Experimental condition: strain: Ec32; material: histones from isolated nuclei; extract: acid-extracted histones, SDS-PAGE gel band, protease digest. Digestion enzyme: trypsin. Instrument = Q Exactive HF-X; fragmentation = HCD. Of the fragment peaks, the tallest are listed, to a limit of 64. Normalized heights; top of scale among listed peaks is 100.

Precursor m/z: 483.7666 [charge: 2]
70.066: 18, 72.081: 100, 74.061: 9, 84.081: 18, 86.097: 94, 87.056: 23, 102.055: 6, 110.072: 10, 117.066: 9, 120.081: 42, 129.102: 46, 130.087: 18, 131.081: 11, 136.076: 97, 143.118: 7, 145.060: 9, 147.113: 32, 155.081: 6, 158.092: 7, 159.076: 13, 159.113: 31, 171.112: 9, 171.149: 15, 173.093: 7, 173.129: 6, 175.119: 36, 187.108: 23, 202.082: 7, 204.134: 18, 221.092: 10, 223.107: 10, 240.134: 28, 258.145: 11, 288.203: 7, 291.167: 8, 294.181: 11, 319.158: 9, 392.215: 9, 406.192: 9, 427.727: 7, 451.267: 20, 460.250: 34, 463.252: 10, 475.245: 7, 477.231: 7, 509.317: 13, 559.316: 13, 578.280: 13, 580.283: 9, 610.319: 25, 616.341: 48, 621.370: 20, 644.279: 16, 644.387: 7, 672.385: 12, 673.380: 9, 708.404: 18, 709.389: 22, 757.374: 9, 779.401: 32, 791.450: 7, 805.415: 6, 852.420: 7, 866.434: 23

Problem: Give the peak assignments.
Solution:
y1+: 147.113
y2+: 204.134
y3+: 291.167
y4+: 392.215
y5+: 463.252
y6+: 610.319
y7+: 709.389
b2+: 159.076
b3+: 258.145
y1-H2O+: 129.102
y1-NH3+: 130.087
y2-NH3+: 187.108
b3-H2O+: 240.134
a2+: 131.081
imm V: 72.081
imm T: 74.061
imm K-NH3: 84.081
imm F: 120.081

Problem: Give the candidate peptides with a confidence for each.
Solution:
- GTVVFATSGK (confidence 0.99)

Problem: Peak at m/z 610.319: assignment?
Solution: The peak at m/z 610.319 comes from y6+, that is, the last 6 residues (FATSGK), charge 1+.

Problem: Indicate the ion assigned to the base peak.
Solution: It is imm V at m/z 72.081: the immonium ion of valine.